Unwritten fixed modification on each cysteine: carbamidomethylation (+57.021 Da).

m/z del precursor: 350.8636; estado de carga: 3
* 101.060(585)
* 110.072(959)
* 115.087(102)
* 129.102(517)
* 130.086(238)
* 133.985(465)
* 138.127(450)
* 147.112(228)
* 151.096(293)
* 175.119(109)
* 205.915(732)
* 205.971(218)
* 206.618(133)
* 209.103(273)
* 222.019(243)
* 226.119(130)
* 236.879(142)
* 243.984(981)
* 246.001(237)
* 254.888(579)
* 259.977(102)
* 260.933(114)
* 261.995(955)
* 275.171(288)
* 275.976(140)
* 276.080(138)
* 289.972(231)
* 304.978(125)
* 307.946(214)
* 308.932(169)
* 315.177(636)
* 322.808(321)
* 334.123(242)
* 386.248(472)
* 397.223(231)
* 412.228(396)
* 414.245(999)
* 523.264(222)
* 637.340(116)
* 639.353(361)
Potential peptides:
* RASVPQHAGK, 0.99
Calculated mass: 1049.5730 Da | Error: -3.9 ppm | Intensity explained: 39% | Cleavages seen: 5 of 9 | Protein: Nucleolar and coiled-body phosphoprotein 1 (Nolc1, E9Q5C9) | Organism: Mus musculus | Precursor neutral mass: 1049.569 Da
Peak labels:
b_4 414.245
immonium H 110.072
b_3 315.177
y_1-H2O 129.102
a_4 386.248
y_4 412.228
b_6 639.353
y_3 275.171
y_1-NH3 130.086
y_1 147.112
y_5-NH3 523.264
y_4++ 206.618
y_6 637.340

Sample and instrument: Biological source: Mus musculus. Proteins were digested with trypsin. The mass spectrometer was Q Exactive.